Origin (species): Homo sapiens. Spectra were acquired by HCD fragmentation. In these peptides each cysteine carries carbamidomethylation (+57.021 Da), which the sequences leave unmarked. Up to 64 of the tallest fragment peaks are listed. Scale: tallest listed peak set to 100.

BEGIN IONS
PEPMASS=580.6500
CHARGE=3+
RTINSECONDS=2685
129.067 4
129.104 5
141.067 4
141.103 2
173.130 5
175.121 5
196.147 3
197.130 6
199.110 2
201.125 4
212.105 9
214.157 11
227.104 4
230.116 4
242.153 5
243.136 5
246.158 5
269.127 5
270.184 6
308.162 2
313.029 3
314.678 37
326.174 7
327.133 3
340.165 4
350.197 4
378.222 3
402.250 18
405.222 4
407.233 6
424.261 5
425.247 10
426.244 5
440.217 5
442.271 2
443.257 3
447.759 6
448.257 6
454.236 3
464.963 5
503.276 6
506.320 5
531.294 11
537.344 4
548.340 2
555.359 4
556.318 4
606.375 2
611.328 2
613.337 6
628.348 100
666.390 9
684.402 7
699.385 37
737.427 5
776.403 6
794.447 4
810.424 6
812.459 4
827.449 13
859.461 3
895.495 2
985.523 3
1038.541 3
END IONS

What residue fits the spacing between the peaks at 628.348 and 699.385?
The gap comes to 71.037. The residue that fits is alanine (A), residue mass 71.037.

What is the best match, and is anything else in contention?
QITVLEAGTQAPEGVAR (confidence 0.99)

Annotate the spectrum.
129.067 internal-AG | 173.130 internal-TV-CO | 175.121 y1 | 199.110 internal-PE-CO | 201.125 internal-TV | 212.105 internal-TQ-H2O | 214.157 a2 | 227.104 internal-PE | 230.116 internal-TQ | 242.153 b2 | 243.136 internal-LE | 246.158 y2 | 314.678 y6²⁺ | 326.174 b3-NH3 | 350.197 y7²⁺ | 402.250 y4 | 405.222 y8-H2O²⁺ | 424.261 b4-H2O | 425.247 b4-NH3 | 442.271 b4 | 443.257 internal-TVLE | 454.236 internal-PEGVA | 531.294 y5 | 537.344 b5-H2O | 555.359 b5 | 611.328 y6-NH3 | 628.348 y6 | 666.390 b6-H2O | 684.402 b6 | 699.385 y7 | 737.427 b7-H2O | 794.447 b8-H2O | 810.424 y8-NH3 | 812.459 b8 | 827.449 y8 | 895.495 b9-H2O | 985.523 y10 | 1038.541 y11-H2O

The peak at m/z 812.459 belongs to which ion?
At m/z 812.459: b8, corresponding to the first 8 residues (QITVLEAG), charge 1+.

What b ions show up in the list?
b2, b4, b5, b6 and b8.

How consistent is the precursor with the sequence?
The computed m/z is 580.6477; the error is therefore +3.9 ppm.